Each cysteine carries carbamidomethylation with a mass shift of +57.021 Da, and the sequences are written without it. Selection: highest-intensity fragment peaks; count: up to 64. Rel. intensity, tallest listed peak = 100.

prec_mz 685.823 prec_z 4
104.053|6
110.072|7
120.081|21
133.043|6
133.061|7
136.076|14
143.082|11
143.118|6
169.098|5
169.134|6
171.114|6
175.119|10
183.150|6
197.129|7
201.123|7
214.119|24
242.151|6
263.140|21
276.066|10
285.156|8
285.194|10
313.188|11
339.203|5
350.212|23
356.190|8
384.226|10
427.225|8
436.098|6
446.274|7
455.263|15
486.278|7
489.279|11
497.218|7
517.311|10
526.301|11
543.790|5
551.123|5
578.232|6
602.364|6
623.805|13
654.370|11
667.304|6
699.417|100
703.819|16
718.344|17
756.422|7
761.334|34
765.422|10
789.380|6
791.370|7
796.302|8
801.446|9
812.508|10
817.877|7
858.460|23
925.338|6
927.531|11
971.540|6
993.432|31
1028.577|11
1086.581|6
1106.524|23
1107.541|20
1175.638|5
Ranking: {"YYIHDVSDLIDCCDLGFHASLAR": "90%"}
Molecular formula: C120H178N32O38S2; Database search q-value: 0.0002; Order not fixed by the main ion series: Y1-V6, S7-D8, S20-A22
What each peak is: 761.334: y13++, 993.432: b8+, 1106.524: b9+, 858.460: y8+, 120.081: F immonium, 703.819: y12++, 136.076: Y immonium, 623.805: y11++, 654.370: y6+, 517.311: y5+, 175.119: y1+, 801.446: y7+, 110.072: H immonium, 446.274: y4+, 486.278: y9++, 791.370: b6+, 497.218: b8++, 817.877: y14++, 1086.581: y10+, 133.043: C(cam) immonium, 436.098: int DCC, 971.540: y9+, 543.790: y10++, 551.123: int DCCD

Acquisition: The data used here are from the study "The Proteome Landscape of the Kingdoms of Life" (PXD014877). Proteolytic enzyme: trypsin. Fragmentation was carried out by HCD, with Q Exactive as the instrument.